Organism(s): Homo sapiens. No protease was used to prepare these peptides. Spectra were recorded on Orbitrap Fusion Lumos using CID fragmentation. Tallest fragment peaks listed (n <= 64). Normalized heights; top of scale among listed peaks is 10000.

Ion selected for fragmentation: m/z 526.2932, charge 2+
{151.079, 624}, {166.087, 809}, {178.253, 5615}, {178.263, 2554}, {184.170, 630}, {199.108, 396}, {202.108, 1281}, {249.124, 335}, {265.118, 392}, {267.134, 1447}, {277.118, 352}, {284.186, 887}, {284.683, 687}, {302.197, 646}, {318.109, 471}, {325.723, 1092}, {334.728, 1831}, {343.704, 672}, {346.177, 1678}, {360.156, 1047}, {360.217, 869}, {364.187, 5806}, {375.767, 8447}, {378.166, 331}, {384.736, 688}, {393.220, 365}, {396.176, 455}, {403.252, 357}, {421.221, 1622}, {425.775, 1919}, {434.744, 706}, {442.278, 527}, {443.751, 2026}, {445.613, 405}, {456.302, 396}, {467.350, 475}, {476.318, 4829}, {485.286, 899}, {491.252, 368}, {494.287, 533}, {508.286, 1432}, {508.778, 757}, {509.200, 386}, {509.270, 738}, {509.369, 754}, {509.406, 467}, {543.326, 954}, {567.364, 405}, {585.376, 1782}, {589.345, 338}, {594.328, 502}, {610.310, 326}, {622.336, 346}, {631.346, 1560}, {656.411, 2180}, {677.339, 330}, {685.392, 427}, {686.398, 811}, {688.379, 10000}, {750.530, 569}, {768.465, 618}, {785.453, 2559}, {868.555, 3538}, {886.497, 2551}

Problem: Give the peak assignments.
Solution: 166.087 = y1; 249.124 = y2-H2O; 267.134 = y2; 378.166 = y3-H2O; 396.176 = y3; 434.744 = b8-H2O++; 442.278 = b4; 443.751 = b8++; 491.252 = y4-H2O; 543.326 = b5; 610.310 = y5; 656.411 = b6; 785.453 = b7; 886.497 = b8

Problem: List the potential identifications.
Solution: RVSVTLETF (firm)

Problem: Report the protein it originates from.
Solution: Ubiquitin carboxyl-terminal hydrolase 33 (USP33, Q8TEY7), residues 494 to 502.

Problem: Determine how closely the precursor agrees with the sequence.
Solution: The calculated m/z is 526.2928, so the error is +0.8 ppm.

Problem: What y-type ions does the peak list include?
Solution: y1, y2, y3 and y5.